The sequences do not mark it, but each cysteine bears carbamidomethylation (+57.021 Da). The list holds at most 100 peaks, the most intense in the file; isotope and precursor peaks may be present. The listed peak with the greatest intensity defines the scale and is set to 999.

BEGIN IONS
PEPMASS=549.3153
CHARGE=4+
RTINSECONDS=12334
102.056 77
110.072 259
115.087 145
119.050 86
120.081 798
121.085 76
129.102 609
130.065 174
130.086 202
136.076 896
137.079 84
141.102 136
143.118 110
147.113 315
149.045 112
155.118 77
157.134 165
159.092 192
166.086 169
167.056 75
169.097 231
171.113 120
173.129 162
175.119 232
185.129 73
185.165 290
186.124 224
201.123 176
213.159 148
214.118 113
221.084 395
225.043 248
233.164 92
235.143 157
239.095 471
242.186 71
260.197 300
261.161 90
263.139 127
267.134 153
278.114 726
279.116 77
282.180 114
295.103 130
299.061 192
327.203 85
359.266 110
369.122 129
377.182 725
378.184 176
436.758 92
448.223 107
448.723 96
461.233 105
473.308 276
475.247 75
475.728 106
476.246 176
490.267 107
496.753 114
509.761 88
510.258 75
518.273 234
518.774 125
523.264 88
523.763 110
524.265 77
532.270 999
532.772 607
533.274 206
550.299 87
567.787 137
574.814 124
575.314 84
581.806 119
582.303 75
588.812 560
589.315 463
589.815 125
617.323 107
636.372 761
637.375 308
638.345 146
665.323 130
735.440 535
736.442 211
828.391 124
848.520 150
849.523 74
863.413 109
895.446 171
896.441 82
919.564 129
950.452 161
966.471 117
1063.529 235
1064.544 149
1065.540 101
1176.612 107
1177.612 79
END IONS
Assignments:
147.113,y1 +K
260.197,y2 +L
359.266,y3 +V
473.308,y4 +N
636.372,y5 +Y
735.440,y6 +V
848.520,y7 +L
919.564,y8 +A
201.123,b2 +IS
895.446,b7
448.223,b7++
496.753,b8++ +P
1063.529,b9 +A
532.270,b9++
1176.612,b10 +I
588.812,b10++
638.345,b11++ +V
129.102,y1-H2O
130.086,y1-NH3
242.186,y2-H2O
523.264,b9-H2O++
173.129,a2
282.180,PAI internal
327.203,NVL internal
377.182,VYN internal
490.267,LVYN internal
102.056,Imm-E
110.072,Imm-H
136.076,Imm-Y
159.092,Imm-W
137.079,Imm-Y isotope
378.184,VYN internal isotope
448.723,b7++ isotope
523.763,b9-H2O++ isotope
524.265,b9-H2O++ 2nd isotope
532.772,b9++ isotope
533.274,b9++ 2nd isotope
589.315,b10++ isotope
589.815,b10++ 2nd isotope
637.375,y5 isotope
736.442,y6 isotope
849.523,y7 isotope
1177.612,b10 isotope
Top candidate: ISKEHWNPAIVALVYNVLK, probability 0.99
Modifications: none; Elemental formula: C104H164N26O26; Calculated monoisotopic mass: 2193.2310 Da; Mass error: +0.5 ppm; Intensity explained: 55%; Bond coverage: 13 of 18; Organism: Homo sapiens; Measured neutral mass: 2193.232 Da; Stretches of unproven order: I1-S2, K3-N7

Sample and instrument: The biological material was derived from Homo sapiens. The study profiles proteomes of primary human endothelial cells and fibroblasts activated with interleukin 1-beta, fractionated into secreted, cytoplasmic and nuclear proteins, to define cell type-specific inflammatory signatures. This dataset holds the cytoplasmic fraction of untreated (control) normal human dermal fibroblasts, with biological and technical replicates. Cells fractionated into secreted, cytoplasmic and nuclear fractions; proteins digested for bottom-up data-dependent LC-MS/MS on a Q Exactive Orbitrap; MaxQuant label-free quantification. Sample conditions: material: primary fibroblasts; treatment: untreated control; extract: cytoplasmic fraction; method: LC-MS/MS data-dependent, Q Exactive, label-free. The digestion used trypsin. Fragmentation: HCD.